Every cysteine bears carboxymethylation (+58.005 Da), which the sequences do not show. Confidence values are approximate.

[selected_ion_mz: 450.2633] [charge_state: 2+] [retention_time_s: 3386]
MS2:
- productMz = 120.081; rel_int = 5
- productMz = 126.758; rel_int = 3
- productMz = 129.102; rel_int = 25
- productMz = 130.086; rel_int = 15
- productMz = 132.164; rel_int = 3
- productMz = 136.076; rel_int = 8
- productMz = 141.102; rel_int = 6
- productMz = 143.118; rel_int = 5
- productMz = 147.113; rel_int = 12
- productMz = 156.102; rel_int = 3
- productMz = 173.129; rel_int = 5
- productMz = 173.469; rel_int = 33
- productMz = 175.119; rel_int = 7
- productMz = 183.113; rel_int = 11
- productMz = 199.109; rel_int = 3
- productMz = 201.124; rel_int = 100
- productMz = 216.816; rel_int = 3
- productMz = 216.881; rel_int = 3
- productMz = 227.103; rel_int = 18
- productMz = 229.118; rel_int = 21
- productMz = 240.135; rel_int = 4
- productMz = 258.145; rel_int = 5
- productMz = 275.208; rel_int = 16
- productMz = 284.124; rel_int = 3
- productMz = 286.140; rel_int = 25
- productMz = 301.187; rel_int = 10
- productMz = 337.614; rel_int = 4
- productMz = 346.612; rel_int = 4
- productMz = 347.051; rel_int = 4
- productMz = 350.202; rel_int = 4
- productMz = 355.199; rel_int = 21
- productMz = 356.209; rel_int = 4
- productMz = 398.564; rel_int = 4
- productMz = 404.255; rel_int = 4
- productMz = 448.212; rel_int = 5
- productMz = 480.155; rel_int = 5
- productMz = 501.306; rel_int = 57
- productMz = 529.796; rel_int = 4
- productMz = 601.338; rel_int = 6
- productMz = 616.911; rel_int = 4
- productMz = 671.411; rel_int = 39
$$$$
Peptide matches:
  DLGLPEKK, 99%
Molecular formula: C40H70N10O13; Monoisotopic mass: 898.5124 Da; Precursor mass error: -0.4 ppm; Bond coverage: 6 of 7; From protein: Lysine-rich nucleolar protein 1 (KNOP1, Q1ED39); Species: Homo sapiens; Precursor neutral mass: 898.512 Da; Termini: one end was not made by the enzyme; Residues whose order the peaks leave open: D1-L2
Explained peaks:
m/z 201.124: a2
m/z 501.306: y4
m/z 671.411: y6
m/z 129.102: y1-H2O
m/z 286.140: b3
m/z 355.199: int. PEK
m/z 229.118: b2
m/z 227.103: int. PE
m/z 275.208: y2
m/z 130.086: y1-NH3
m/z 147.113: y1
m/z 258.145: a3
m/z 404.255: y3
m/z 199.109: int. PE-CO

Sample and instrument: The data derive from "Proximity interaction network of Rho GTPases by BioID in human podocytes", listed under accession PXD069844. Sample source (organism): Homo sapiens. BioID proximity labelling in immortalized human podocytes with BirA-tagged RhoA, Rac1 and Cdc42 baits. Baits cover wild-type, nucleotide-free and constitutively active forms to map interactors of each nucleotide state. For digestion, trypsin was used. The data come from Orbitrap Fusion.